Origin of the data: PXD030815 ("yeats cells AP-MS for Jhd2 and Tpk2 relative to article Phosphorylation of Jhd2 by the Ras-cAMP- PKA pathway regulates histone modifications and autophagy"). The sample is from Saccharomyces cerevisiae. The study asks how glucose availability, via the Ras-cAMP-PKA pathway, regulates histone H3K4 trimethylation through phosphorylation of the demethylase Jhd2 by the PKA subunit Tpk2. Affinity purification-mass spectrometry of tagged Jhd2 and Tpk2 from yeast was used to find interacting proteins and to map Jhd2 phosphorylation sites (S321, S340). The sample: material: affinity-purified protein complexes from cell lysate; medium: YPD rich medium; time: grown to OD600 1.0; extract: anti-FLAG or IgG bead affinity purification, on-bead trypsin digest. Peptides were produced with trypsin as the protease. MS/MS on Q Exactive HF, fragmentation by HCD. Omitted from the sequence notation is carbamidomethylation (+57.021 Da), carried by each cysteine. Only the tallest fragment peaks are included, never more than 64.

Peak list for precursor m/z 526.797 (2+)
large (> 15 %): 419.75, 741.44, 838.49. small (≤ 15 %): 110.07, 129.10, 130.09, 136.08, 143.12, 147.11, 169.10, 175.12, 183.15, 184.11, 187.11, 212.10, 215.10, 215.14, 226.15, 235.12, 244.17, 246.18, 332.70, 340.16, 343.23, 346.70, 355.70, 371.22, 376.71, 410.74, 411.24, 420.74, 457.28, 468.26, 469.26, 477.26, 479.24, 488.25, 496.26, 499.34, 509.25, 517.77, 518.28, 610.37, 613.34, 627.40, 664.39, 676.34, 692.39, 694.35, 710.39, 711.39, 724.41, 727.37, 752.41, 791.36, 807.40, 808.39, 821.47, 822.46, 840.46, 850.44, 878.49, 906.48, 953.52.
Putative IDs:
1. VDPNQRPVK (99%)
Calculated mass: 1051.5774 Da; Explained intensity: 77%; Peptide ends: one end was not made by the enzyme; Stretches of unproven order: none
Peak annotations:
147.11 y1 +K
246.18 y2 +V
343.23 y3 +P
499.34 y4 +R
627.40 y5 +Q
741.44 y6 +N
371.22 y6 2+
838.49 y7 +P
419.75 y7 2+
953.52 y8 +D
477.26 y8 2+
215.10 b2 +VD
906.48 b8
129.10 y1-H2O
130.09 y1-NH3
610.37 y5-NH3
724.41 y6-NH3
821.47 y7-NH3
411.24 y7-NH3 2+
468.26 y8-H2O 2+
187.11 a2
878.49 a8
518.28 prec-NH3 2+
184.11 internal-PN-CO
212.10 internal-PN
340.16 internal-PNQ
496.26 internal-PNQR
692.39 internal-PNQRPV